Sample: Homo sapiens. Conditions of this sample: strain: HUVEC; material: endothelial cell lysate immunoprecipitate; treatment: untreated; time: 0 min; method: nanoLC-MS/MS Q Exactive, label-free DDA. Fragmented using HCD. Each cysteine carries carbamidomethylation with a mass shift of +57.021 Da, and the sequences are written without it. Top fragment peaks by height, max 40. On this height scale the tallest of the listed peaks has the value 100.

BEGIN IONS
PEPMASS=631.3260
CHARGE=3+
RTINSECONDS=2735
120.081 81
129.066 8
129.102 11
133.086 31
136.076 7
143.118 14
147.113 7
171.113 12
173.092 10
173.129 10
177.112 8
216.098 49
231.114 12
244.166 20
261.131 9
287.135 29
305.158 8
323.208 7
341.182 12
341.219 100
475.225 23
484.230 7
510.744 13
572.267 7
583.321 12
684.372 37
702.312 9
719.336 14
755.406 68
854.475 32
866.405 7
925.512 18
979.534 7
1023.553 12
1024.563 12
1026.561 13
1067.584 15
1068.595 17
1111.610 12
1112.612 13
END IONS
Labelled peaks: y(1)+ (147.113); y(2)+ (244.166); y(3)+ (341.219); y(3)++ (171.113); y(5)+ (583.321); y(6)+ (684.372); y(7)+ (755.406); y(8)+ (854.475); y(9)+ (925.512); y(10)+ (1026.561); b(2)+ (216.098); b(3)+ (287.135); b(6)+ (572.267); b(7)+ (719.336); b(8)+ (866.405); y(1)-H2O+ (129.102); y(3)-H2O+ (323.208); b(7)-NH3+ (702.312); int(TA) (173.092); immonium F (120.081)
Hits:
  TNAVDAFFTAVATNQPPK (confident, 99%)
Error: +4.5 ppm; Backbone bonds with an ion: 13 of 17; Protein: Breast cancer anti-estrogen resistance protein 1 (BCAR1, P56945); Location: 759-776; Organism: Homo sapiens